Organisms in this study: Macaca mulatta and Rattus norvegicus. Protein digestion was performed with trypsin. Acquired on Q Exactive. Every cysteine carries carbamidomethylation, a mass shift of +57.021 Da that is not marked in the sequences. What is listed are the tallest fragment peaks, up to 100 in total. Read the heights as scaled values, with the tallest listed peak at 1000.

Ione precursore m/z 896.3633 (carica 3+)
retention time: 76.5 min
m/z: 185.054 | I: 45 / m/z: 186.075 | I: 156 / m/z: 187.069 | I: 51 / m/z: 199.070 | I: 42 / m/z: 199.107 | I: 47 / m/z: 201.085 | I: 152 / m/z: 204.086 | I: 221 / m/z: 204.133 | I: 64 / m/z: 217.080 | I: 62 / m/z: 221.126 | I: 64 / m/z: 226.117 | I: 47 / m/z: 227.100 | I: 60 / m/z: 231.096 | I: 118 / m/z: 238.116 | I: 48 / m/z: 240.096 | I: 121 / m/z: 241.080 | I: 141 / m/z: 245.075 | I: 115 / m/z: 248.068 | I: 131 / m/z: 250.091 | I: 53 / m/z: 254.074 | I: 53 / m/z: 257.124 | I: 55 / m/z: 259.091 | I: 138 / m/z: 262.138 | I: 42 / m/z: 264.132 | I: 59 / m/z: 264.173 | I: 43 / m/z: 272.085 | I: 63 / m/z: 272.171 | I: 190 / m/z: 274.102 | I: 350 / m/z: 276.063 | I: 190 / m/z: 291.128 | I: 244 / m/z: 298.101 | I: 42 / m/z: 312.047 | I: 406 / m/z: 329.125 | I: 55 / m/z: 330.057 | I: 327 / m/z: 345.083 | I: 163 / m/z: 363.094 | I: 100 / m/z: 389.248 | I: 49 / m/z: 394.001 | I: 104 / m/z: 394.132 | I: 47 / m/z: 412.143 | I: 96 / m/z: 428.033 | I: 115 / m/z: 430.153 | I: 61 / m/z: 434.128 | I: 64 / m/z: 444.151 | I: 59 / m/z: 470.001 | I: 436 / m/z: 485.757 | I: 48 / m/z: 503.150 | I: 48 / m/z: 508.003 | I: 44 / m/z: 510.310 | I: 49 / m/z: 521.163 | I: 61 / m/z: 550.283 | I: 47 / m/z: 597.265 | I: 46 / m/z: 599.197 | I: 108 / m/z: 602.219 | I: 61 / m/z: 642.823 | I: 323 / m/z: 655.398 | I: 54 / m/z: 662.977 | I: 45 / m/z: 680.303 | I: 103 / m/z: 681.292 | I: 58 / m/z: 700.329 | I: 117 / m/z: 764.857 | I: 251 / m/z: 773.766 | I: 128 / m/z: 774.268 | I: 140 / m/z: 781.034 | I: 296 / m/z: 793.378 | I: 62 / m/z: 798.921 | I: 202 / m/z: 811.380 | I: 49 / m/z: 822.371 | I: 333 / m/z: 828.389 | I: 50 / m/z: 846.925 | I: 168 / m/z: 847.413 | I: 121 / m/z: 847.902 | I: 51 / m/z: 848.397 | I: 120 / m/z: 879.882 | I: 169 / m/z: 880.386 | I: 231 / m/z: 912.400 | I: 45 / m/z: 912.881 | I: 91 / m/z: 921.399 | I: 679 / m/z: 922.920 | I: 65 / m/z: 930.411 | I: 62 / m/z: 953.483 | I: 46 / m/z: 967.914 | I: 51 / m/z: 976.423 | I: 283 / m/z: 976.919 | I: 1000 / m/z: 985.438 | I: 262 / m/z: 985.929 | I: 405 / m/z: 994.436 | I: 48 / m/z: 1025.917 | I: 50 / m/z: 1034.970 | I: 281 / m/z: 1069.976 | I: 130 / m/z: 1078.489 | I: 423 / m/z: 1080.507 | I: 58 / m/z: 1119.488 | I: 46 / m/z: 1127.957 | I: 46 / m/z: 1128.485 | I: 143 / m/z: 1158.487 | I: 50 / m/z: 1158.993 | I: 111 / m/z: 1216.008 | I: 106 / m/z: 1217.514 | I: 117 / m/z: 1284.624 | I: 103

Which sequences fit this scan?
SADCSVQT[+79.9663]DDEDNAEWEQPVRR (prob. 95%)

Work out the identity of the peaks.
y4++ (264.17); b3 (274.10); internal DCS-H2O (345.08); internal DCS (363.09); internal EDNA (430.15); b4 (434.13); b5-H2O (503.15); y4-NH3 (510.31); b5 (521.16); y8++ (550.28); b6-H2O (602.22); y10++ (642.82); y5 (655.40); y11++ (700.33); y12++ (764.86); y13++ (822.37); y14++ (879.88); y14++ isotope (880.39); y15-H3PO4++ (921.40); y7-NH3 (953.48); y16-H3PO4++ (985.44); y17-H3PO4++ (1034.97); y18-H3PO4++ (1078.49); y19-H3PO4++ (1158.49); y19-H3PO4++ isotope (1158.99); y20-H3PO4++ (1216.01)

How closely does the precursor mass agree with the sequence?
A theoretical m/z of 896.3607 puts the error at +2.9 ppm.

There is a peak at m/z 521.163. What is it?
The peak at m/z 521.163 is assigned to b5, which represents the first 5 residues (SADCS), charge 1+.